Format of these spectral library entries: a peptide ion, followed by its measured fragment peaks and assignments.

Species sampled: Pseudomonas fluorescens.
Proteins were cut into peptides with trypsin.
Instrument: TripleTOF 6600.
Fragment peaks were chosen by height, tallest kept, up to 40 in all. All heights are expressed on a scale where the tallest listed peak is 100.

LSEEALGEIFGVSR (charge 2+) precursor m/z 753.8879
| 86.097 | 6 | = imm L/I
| 262.153 | 3 | = y2
| 405.214 | 3 |
| 433.210 | 5 |
| 512.230 | 4 | = b5-H2O
| 530.244 | 9 | = b5
| 554.298 | 3 |
| 565.305 | 12 | = y5
| 581.325 | 3 |
| 635.309 | 3 |
| 643.328 | 8 | = b6
| 678.392 | 13 | = y6
| 702.377 | 4 |
| 710.366 | 9 |
| 744.388 | 5 |
| 748.128 | 4 |
| 748.383 | 6 |
| 748.630 | 6 |
| 755.618 | 52 |
| 766.377 | 14 |
| 802.399 | 3 |
| 807.438 | 7 | = y7
| 809.430 | 3 |
| 829.393 | 4 | = b8
| 864.455 | 71 | = y8
| 867.437 | 15 |
| 942.485 | 5 | = b9
| 967.493 | 3 |
| 977.539 | 24 | = y9
| 980.512 | 3 |
| 1008.548 | 3 |
| 1013.563 | 4 |
| 1048.582 | 23 | = y10
| 1077.569 | 37 |
| 1177.617 | 9 | = y11
| 1264.637 | 3 |
| 1361.646 | 3 |
| 1393.686 | 4 | = y13
| 1473.716 | 3 |
| 1506.780 | 100 | = precursor
Conf.: 0.99

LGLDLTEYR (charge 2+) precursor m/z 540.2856
| 85.010 | 3 |
| 86.096 | 6 | = imm L/I
| 120.082 | 3 |
| 171.113 | 2 | = b2
| 175.117 | 2 | = y1
| 210.027 | 1 |
| 229.139 | 2 |
| 329.000 | 2 |
| 484.298 | 1 |
| 523.032 | 1 |
| 528.326 | 2 |
| 530.272 | 2 |
| 531.281 | 2 | = precursor-H2O(2+)
| 534.247 | 2 |
| 537.277 | 1 |
| 541.902 | 14 |
| 542.054 | 6 |
| 542.271 | 25 |
| 542.610 | 5 |
| 542.816 | 2 |
| 542.975 | 1 |
| 563.286 | 2 |
| 568.271 | 6 | = y4
| 580.302 | 3 |
| 601.304 | 2 |
| 614.837 | 1 |
| 645.875 | 3 |
| 681.360 | 11 | = y5
| 700.409 | 2 |
| 705.352 | 1 |
| 728.409 | 2 |
| 796.377 | 17 | = y6
| 856.498 | 2 |
| 909.468 | 6 | = y7
| 927.539 | 2 |
| 966.489 | 15 | = y8
| 1053.455 | 1 |
| 1076.237 | 1 |
| 1079.571 | 100 | = precursor
| 1505.763 | 5 |
Conf.: 0.90